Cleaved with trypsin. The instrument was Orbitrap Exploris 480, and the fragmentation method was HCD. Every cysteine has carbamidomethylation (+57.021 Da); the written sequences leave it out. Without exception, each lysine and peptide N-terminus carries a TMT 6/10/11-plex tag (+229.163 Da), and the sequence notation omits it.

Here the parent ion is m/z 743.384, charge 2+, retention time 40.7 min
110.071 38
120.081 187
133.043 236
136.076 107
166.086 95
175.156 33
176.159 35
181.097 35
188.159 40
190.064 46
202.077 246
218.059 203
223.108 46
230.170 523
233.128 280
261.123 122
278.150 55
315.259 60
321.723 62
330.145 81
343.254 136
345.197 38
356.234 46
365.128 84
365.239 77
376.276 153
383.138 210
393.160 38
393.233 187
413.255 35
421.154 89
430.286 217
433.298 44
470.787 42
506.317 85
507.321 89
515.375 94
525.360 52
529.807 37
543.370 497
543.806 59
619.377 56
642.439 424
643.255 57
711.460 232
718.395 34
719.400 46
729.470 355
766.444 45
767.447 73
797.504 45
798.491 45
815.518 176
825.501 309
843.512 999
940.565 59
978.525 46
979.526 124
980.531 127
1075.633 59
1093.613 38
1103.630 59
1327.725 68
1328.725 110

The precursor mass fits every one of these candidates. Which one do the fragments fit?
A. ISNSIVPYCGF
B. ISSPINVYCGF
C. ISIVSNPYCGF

C
Matched b and y ions stand at 9 for A, 7 for B and 12 for C.

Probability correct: 95%
Marked peaks: 120.081 [F immonium], 133.043 [C(cam) immonium], 136.076 [Y immonium], 166.086 [y1], 190.064 [internal CG-28], 218.059 [internal CG], 223.108 [y2], 230.170 [cleaved tag], 233.128 [internal PY-28], 261.123 [internal PY], 315.259 [a1], 343.254 [b1], 365.128 [y3-18], 383.138 [y3], 421.154 [internal PYC], 430.286 [b2], 515.375 [a3], 525.360 [b3-18], 543.370 [b3], 642.439 [b4], 643.255 [y5], 711.460 [b5-18], 729.470 [b5], 815.518 [a6], 825.501 [b6-18], 843.512 [b6], 940.565 [b7], 1075.633 [a8], 1103.630 [b8]